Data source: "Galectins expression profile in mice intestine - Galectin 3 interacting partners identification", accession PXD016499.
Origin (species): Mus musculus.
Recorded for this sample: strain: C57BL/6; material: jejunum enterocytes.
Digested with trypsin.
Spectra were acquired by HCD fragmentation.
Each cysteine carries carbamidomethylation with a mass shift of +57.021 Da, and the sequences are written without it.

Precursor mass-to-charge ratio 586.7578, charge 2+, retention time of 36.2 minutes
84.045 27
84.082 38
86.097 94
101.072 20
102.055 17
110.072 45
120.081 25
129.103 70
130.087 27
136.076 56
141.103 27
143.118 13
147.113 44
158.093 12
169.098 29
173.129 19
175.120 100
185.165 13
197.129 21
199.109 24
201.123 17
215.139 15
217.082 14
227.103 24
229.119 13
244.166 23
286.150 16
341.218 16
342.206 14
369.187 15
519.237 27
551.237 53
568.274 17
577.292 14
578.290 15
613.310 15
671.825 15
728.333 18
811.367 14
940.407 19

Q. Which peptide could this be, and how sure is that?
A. APEM(ox)DQFYR
Probability: 0.99
Competing matches: nothing close

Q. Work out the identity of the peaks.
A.
- imm(E-H2O), 84.045
- imm(Q), 101.072
- imm(E), 102.055
- imm(F), 120.081
- imm(Y), 136.076
- a2, 141.103
- y1-NH3, 158.093
- b2, 169.098
- y1, 175.120
- y8-CH4SO^2+, 519.237
- y8^2+, 551.237
- y4, 613.310
- y5, 728.333

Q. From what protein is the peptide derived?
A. BAR/IMD domain-containing adapter protein 2-like 2 (Baiap2l2, Q80Y61), residues 2 to 10.

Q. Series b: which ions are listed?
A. b2.

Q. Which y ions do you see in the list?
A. y1, y4, y5 and y8.

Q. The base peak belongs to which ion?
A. The signal at m/z 175.120 is annotated y1: the last residue (R), charge 1+.